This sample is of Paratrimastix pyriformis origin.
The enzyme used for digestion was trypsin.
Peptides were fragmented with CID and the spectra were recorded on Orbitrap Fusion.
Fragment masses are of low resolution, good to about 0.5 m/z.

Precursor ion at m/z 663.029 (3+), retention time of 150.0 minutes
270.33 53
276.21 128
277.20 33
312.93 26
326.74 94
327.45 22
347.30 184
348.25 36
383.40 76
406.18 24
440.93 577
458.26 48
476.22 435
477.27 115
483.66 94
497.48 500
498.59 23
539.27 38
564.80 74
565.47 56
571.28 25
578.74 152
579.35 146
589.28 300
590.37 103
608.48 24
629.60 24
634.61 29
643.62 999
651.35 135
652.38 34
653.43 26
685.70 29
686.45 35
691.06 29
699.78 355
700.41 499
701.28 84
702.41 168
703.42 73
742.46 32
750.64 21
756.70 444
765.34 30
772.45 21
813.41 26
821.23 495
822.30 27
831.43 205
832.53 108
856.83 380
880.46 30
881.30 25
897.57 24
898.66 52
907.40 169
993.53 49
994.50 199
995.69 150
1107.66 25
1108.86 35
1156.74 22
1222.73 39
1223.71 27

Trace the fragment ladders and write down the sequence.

With m/z 663.029 and charge 3+, the precursor has a neutral mass of 1986.065 Da.

y ions, from the C-terminus, starting at water plus a proton (19.018):
y2 276.21: +257.19 = a gap consistent with A + W, or C(+57.02) + P, or E + Q, or R + T
y3 347.30: +71.09 = A
y4 476.22: +128.92 = E
y5 589.28: +113.06 = L/I
y6 702.41: +113.13 = L/I
y7 831.43: +129.02 = E
y8 994.50: +163.07 = Y
y9 1107.66: +113.16 = L/I
y10 1222.73: +115.07 = D
From the end of the y ladder to the whole peptide (MH+): 764.34 = residues not identified by this step

b fragments, read from the N-terminus, starting with one proton (1.007):
b(n) 539.27: +538.26 = residues not identified by this step
b(n) 765.34: +226.07 = a gap consistent with E + P, or L/I + L/I
b(n) 880.46: +115.12 = D
b(n) 993.53: +113.07 = L/I
b(n) 1156.74: +163.21 = Y

Partial sequence: [538.26 Da][226.07 Da]DLYELLEA[257.19 Da]. Each L may be isoleucine.

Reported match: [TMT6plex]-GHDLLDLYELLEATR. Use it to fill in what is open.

[TMT6plex]-GHD weighs 538.270, for the gap of 538.26.
LL weighs 226.168, for the gap of 226.07.
TR weighs 257.149, for the gap of 257.19.
Calculated mass 1986.062 Da; observed 1986.065 Da.

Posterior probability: 99%
Peaks accounted for:
y2: 276.21
y3: 347.30
y4: 476.22
y5: 589.28
y6: 702.41
y7: 831.43
y8: 994.50
y9: 1107.66
y10: 1222.73
b3: 539.27
b4 2+: 326.74
b5: 765.34
b5 2+: 383.40
b6: 880.46
b6 2+: 440.93
b7: 993.53
b7 2+: 497.48
b8: 1156.74
b8 2+: 578.74
b9 2+: 643.62
b10 2+: 699.78
b11 2+: 756.70
b12 2+: 821.23
b13 2+: 856.83
b14 2+: 907.40
y4-H2O: 458.26
y5-H2O: 571.28
y7-H2O: 813.41
b2-H2O: 406.18
y4 iso1: 477.27
y5 iso1: 590.37
y6 iso1: 703.42
y7 iso1: 832.53
y8 iso1: 995.69
y10 iso1: 1223.71